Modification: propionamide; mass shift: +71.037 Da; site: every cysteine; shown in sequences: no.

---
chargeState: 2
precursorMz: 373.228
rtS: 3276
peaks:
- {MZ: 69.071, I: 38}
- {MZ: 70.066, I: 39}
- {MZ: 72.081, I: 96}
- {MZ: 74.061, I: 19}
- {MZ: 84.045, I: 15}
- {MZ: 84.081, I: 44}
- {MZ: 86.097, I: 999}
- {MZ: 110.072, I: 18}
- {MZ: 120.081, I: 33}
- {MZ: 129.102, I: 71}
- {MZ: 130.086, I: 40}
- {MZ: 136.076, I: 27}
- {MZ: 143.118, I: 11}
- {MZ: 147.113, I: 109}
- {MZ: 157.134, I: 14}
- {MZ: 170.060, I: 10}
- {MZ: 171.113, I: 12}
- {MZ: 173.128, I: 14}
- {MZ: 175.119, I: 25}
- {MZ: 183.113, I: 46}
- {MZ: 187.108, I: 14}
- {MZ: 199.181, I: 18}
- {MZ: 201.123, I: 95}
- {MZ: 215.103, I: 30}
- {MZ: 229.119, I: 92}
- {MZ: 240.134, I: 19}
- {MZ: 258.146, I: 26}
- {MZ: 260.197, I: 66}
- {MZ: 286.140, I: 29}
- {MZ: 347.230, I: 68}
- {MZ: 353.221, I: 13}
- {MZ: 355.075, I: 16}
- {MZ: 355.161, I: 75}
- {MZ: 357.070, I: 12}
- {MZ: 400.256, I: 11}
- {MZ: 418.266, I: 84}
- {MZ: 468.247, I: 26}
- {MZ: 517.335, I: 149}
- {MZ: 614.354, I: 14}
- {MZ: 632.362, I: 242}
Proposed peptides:
  IDVASIK (0.99)
Monoisotopic mass: 744.4382 Da; Bond coverage: 6 of 6; From protein: KRR1 small subunit processome component homolog (KRR1, Q13601); Position in protein: 341-347; Taxon: Homo sapiens; Observed mass: 744.441 Da
Ion assignments: imm L/I 86.097, y6 632.362, y5 517.335, y1 147.113, imm V 72.081, a2 201.123, b2 229.119, y4 418.266, y1-H2O 129.102, y3 347.230, y2 260.197, imm K-NH3 84.081, y1-NH3 130.086, int(DV) 215.103, int(DVA) 286.140, int(VAS) 258.146, b5-H2O 468.247, int(VAS-H2O) 240.134, y6-H2O 614.354, int(DV-CO) 187.108, int(VA) 171.113, int(VA-CO) 143.118, y4-H2O 400.256

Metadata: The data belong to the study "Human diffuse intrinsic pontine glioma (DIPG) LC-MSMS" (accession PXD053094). The sample was obtained from Homo sapiens. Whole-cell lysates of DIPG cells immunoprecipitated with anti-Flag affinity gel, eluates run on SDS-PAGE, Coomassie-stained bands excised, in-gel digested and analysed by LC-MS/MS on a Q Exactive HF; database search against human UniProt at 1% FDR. Proteins were subjected to digestion with trypsin. Tandem mass spectra were obtained on Q Exactive HF by means of HCD fragmentation.